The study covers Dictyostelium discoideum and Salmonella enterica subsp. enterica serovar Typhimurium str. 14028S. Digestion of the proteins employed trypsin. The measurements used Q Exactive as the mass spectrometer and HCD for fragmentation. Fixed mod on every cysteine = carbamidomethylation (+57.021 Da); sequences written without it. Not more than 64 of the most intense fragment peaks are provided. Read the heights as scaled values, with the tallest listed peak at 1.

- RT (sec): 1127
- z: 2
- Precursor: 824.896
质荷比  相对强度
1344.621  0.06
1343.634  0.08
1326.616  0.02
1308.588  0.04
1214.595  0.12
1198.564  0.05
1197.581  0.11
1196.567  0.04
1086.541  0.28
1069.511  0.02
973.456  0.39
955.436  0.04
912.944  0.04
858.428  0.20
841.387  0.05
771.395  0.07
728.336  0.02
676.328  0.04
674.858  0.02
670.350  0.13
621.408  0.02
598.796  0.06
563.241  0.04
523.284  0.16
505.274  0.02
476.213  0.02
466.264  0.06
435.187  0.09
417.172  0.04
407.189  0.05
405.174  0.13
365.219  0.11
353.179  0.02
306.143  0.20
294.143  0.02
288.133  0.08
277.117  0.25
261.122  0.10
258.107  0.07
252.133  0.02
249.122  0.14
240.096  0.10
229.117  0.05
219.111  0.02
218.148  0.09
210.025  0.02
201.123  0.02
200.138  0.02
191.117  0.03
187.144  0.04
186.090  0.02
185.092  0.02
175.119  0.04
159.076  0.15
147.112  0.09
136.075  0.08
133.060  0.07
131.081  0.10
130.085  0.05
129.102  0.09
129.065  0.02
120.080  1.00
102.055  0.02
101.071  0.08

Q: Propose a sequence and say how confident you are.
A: SAFEQLDSTFGTFAK
ID confidence: 99%

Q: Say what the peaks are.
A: Q immonium (101.07), E immonium (102.06), F immonium (120.08), y1-H2O (129.10), y1-NH3 (130.09), a2 (131.08), y1 (147.11), b2 (159.08), int. AF-CO (191.12), y2-H2O (200.14), y2-NH3 (201.12), y2 (218.15), int. AF (219.11), int. LD (229.12), int. EQ-H2O (240.10), int. TF (249.12), int. EQ (258.11), int. FE (277.12), b3-H2O (288.13), b3 (306.14), y3 (365.22), int. FEQ (405.17), a4 (407.19), b4-H2O (417.17), b4 (435.19), y4 (466.26), int. AFEQ (476.21), y5-H2O (505.27), y5 (523.28), b5 (563.24), y11-H2O^2 (598.80), y6 (670.35), b6 (676.33), y7 (771.40), y8 (858.43), y9-H2O (955.44), y9 (973.46), y10-NH3 (1069.51), y10 (1086.54), y11-NH3 (1197.58), y11 (1214.60), y12-NH3 (1326.62), y12 (1343.63)

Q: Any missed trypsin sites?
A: Missed sites: 0.